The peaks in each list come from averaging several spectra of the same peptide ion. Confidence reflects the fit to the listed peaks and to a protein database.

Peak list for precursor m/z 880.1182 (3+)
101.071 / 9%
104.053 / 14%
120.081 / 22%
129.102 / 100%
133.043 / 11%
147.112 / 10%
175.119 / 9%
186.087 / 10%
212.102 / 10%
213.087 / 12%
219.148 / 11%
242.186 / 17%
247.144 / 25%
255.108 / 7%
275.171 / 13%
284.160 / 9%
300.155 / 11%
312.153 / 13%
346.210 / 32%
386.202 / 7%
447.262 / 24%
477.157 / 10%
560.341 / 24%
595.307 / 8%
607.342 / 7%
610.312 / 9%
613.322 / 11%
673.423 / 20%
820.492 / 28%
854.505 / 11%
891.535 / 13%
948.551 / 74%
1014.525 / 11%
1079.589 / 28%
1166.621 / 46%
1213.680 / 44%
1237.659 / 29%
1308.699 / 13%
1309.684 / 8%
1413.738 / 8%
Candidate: IKPDVSTIC(+57.02)MGQAASMGAFLLTAGAK, 99%
Molecular formula: C114H192N30O35S3
Calculated mass: 2637.3329 Da
Matched intensity: 79%
Backbone bonds with an ion: 16 of 25
Protein match: ATP-dependent Clp protease proteolytic subunit (clpP, P0A6G7)
Residues: 97-122
Species: Escherichia coli
Residues the ladder does not order: I1-K2, P3-I8, M10-Q12, G24-A25
Identified fragments: 129.102 is y1-18 | 948.551 is y10 | 1166.621 is y12 | 346.210 is y4 | 1237.659 is y13 | 820.492 is y8 | 1079.589 is y11 | 447.262 is y5 | 560.341 is y6 | 120.081 is immonium F | 673.423 is y7 | 242.186 is b2 | 104.053 is immonium M | 891.535 is y9 | 1308.699 is y14 | 275.171 is y3 | 312.153 is PDV internal | 213.087 is PD internal | 854.505 is b8 | 133.043 is immonium C(cam) | 613.322 is PDVSTI internal | 1014.525 is b9 | 186.087 is GQ internal | 147.112 is y1 | 477.157 is C(+57.02)MGQ internal | 101.071 is immonium Q | 1309.684 is y14 M+1

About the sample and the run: Organism of origin: Escherichia coli. Ion dissociation was performed by HCD.